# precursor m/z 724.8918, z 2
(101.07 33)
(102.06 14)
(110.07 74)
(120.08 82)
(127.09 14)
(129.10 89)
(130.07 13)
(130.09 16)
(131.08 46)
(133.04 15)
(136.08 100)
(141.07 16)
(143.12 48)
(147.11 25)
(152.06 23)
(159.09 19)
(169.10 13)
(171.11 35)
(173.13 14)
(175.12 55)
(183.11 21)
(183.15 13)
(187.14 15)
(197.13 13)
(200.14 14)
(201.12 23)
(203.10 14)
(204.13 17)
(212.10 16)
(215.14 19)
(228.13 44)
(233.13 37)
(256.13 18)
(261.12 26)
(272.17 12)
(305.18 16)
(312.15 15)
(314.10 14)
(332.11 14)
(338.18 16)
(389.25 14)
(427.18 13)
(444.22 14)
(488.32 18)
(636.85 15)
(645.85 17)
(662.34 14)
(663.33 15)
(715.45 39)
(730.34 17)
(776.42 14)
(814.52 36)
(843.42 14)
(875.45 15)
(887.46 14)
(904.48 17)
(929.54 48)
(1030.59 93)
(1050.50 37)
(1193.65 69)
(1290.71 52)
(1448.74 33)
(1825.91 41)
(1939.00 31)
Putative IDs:
  [+57.0215]-TPYTDVNIVTIR (80%)
  anything else (20%)
Measured neutral mass: 1447.769 Da
Ion assignments:
136.08: Y immonium
1030.59: y9
1193.65: y10
175.12: y1
1290.71: y11
929.54: y8
131.08: a1
228.13: a2
715.45: y6
814.52: y7
488.32: y4
256.13: b2
645.85: y11++
636.85: y11-H2O++
389.25: y3

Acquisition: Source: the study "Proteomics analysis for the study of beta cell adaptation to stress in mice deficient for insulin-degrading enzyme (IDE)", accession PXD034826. Organism: Mus musculus. Sample details: strain: NOD; material: pancreatic islets. Digestion enzyme: trypsin. Instrument: timsTOF. Multiply charged fragments may be listed at their singly charged m/z, since the data were charge-deconvoluted.